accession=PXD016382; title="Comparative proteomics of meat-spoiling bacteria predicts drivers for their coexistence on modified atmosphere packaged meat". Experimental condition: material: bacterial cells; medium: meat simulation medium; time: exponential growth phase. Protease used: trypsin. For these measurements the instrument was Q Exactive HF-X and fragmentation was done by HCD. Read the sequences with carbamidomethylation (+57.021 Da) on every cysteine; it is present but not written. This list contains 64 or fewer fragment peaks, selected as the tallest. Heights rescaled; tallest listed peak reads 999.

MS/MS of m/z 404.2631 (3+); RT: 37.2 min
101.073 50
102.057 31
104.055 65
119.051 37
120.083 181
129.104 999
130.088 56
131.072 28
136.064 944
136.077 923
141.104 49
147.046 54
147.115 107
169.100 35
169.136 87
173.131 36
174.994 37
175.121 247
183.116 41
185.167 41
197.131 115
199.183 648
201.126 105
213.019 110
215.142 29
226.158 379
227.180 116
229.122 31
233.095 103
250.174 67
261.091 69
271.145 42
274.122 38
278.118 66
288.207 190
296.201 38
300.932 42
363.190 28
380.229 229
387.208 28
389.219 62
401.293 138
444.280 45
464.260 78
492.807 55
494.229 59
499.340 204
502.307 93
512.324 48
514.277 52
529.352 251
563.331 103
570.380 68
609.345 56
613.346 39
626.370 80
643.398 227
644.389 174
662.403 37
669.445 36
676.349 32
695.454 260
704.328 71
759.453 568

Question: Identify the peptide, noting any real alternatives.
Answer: IIPKPVVAM[Oxidation]VK (confidence 0.99)

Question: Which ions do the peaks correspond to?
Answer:
M immonium: 104.055
y1-H2O+: 129.104
y1-NH3+: 130.088
y1+: 147.115
a2+: 199.183
b2+: 227.180
int(PVV): 296.201
y7++: 380.229
y8++: 444.280
y4+: 464.260
y9++: 492.807
int(PVVAM[Oxidation]): 514.277
y5+: 563.331
int(PVVAM[Oxidation]V): 613.346
y6+: 662.403
y7-CH4SO+: 695.454
y7+: 759.453

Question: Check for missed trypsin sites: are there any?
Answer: Count: 0.

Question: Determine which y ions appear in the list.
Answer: y1, y4, y5, y6, y7, y8 and y9.